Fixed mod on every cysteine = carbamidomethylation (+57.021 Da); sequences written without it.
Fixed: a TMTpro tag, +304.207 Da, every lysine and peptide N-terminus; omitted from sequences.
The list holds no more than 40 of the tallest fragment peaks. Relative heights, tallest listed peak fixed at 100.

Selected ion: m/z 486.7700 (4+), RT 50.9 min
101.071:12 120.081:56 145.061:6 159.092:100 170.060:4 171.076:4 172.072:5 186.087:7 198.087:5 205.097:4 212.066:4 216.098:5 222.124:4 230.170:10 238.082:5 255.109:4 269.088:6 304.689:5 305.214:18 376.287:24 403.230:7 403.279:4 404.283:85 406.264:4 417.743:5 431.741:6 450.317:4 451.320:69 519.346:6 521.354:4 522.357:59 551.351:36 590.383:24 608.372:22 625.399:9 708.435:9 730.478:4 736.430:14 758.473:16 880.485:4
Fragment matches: immonium W 159.09; b1 404.28; y1 451.32; y2 522.36; immonium F 120.08; b2 551.35; a1 376.29; b3 608.37; tag ion 305.21; b4 736.43; immonium Q 101.07; y3 708.44; internal GQ 186.09; y4-NH3 2+ 403.23; internal SG 145.06; internal QS 216.10; internal QS-H2O 198.09; internal GN 172.07; b6 880.49; internal FG 205.10
Candidates, best first: {"VFGQSGAGNNWAK": 0.99}
Modifications: only the fixed ones
Molecular formula: C75[13C]14H136N20[15N]4O24
Precursor error: -0.1 ppm
Intensity explained: 81%
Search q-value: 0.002
Precursor neutral mass: 1943.051 Da
Cleavage: one end was not made by the enzyme
Order not shown by the fragments: S5-G6, A7-N10

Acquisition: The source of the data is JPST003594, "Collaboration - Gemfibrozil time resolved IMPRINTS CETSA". Sample source (organism): Homo sapiens. Experimental condition: strain: PC3; fraction: 18. Enzymatic digestion was performed using trypsin. Spectra were acquired by HCD fragmentation; the instrument was Q Exactive.